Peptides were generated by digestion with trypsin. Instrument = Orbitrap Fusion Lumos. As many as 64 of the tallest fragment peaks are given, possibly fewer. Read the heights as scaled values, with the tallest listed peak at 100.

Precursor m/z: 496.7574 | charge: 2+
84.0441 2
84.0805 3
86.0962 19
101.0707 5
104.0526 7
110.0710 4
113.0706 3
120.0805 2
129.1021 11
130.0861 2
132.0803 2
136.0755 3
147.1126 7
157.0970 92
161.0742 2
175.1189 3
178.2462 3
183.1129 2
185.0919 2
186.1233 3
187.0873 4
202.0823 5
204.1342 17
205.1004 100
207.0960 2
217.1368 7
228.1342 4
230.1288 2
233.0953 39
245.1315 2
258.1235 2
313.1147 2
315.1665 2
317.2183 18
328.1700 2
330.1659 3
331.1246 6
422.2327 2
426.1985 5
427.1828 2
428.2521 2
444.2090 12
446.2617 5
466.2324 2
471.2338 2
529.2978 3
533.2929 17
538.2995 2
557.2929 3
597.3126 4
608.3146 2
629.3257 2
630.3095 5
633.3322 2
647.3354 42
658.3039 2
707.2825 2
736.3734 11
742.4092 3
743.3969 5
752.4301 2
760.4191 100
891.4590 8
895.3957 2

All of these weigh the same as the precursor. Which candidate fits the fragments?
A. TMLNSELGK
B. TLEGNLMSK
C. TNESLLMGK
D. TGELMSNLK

A
Number of matched b and y ions: 9 for A, 2 for B, 3 for C and 2 for D.

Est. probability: 99%
Explained peaks: 84.0441 imm E-18; 84.0805 imm K-17; 86.0962 imm L/I; 104.0526 imm M; 129.1021 y1-18; 130.0861 y1-17; 147.1126 y1; 186.1233 y2-18; 202.0823 internal NS; 204.1342 y2; 205.1004 a2; 217.1368 internal ML-28; 228.1342 internal LN; 233.0953 b2; 245.1315 internal ML; 313.1147 internal NSE-18; 315.1665 y6-18(2+); 317.2183 y3; 328.1700 b3-18; 330.1659 internal SEL; 331.1246 internal NSE; 428.2521 y4-18; 444.2090 internal LNSE; 446.2617 y4; 533.2929 y5; 629.3257 y6-18; 630.3095 y6-17; 647.3354 y6; 742.4092 y7-18; 743.3969 y7-17; 760.4191 y7; 891.4590 y8